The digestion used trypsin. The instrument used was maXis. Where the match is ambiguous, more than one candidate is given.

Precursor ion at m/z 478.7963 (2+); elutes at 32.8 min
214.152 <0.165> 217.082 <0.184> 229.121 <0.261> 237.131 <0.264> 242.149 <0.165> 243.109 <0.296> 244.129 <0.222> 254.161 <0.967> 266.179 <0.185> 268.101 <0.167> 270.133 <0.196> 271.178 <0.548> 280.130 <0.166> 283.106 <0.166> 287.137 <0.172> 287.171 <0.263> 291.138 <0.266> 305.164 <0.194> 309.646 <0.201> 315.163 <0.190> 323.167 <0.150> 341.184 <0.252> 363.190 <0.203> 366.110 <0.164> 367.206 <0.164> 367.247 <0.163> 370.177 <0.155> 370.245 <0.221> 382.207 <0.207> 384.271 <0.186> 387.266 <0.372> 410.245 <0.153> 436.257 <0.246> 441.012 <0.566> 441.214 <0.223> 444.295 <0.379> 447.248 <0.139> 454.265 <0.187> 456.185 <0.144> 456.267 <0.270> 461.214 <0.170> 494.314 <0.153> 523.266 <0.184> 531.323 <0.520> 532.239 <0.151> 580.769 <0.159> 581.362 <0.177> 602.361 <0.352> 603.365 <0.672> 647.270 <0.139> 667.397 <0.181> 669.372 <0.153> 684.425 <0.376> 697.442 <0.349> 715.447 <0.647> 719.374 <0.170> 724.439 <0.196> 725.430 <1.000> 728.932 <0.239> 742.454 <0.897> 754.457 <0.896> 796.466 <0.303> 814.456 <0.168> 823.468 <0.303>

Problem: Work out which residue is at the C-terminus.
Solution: Arginine, written R.

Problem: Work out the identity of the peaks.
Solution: {"a(2)+": 214.15, "b(2)+": 242.15, "int SGV": 244.13, "y(2)-NH3+": 271.18, "int ASGV": 315.16, "y(3)-NH3+": 370.25, "y(3)+": 387.27, "y(4)+": 444.30, "y(5)+": 531.32, "y(6)+": 602.36, "y(7)-H2O+": 697.44, "y(7)+": 715.45}

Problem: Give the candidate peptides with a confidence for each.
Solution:
1) QLIASGVLR 0.99

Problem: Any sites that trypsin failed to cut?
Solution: Zero.